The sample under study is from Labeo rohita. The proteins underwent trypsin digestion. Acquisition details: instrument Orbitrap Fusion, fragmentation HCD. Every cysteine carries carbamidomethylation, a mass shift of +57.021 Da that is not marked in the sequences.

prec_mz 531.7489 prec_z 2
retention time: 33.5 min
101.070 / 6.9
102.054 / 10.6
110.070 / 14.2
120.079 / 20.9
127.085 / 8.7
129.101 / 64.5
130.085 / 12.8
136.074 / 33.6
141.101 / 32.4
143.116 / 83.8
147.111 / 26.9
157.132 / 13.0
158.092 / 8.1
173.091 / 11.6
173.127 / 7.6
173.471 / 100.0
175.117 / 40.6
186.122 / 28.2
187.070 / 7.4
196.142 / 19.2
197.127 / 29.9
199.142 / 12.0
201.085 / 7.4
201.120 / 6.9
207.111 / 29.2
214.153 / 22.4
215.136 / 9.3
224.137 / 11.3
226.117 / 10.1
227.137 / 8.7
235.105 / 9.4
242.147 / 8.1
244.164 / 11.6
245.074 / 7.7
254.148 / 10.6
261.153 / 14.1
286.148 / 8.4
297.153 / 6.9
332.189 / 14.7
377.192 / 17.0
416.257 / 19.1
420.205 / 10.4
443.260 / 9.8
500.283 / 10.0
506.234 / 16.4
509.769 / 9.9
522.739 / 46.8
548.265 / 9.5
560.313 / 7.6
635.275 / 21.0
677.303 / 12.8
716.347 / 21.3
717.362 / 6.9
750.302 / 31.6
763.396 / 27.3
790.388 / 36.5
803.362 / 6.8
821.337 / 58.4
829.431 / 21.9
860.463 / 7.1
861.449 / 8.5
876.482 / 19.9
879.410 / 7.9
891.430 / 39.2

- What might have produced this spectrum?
  1. QLADEEMAR, probability 0.99

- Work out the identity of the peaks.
  a1 = 101.070; imm. E = 102.054; y1-NH3 = 158.092; y1 = 175.117; a2 = 214.153; b2-H2O = 224.137; b2 = 242.147; y3 = 377.192; y4 = 506.234; precursor-H2O 2+ = 522.739; y5 = 635.275; y6 = 750.302; y7 = 821.337

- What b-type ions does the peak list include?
  b2.

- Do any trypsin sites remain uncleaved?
  It has none.